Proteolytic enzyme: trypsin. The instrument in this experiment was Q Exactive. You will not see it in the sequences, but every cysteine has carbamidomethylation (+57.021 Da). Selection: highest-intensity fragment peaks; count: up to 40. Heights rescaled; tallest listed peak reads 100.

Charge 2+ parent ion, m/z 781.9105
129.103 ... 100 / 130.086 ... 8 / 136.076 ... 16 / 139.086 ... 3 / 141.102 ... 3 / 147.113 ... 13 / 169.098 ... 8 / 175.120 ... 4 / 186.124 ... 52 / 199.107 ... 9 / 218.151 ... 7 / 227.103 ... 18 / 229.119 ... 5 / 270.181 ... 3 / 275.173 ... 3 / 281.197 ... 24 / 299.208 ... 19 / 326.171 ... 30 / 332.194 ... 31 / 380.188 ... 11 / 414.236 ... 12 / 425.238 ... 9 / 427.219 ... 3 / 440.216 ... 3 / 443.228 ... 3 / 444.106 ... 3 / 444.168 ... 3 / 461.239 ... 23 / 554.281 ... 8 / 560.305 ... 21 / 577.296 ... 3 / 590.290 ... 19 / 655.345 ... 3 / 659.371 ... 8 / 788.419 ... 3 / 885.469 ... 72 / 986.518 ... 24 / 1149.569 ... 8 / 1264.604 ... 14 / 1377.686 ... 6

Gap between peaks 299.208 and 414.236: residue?
The observed gap, 115.028, agrees with the residue mass of aspartate (D), 115.027.

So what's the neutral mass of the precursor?
1561.806 Da [(m/z − 1.00728) × 2].

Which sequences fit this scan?
GKLDYTPEVVEGGAK
Conf.: near certain, 99%

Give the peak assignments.
y(1) +K (147.11), y(2) +A (218.15), y(3) +G (275.17), y(4) +G (332.19), y(5) +E (461.24), y(6) +V (560.31), y(7) +V (659.37), y(8) +E (788.42), y(9) +P (885.47), y(10) +T (986.52), y(12) +DY (1264.60), y(13) +L (1377.69), b(2) +GK (186.12), b(3) +L (299.21), b(4) +D (414.24), b(5) +Y (577.30), y(1)-H2O (129.10), y(1)-NH3 (130.09), y(5)-H2O (443.23), b(2)-NH3 (169.10), b(3)-H2O (281.20), internal TP (199.11), internal PE (227.10), internal LD (229.12), internal PEV (326.17), internal PEVV (425.24), internal TPEV (427.22), internal PEVVE (554.28), Imm-Y (136.08)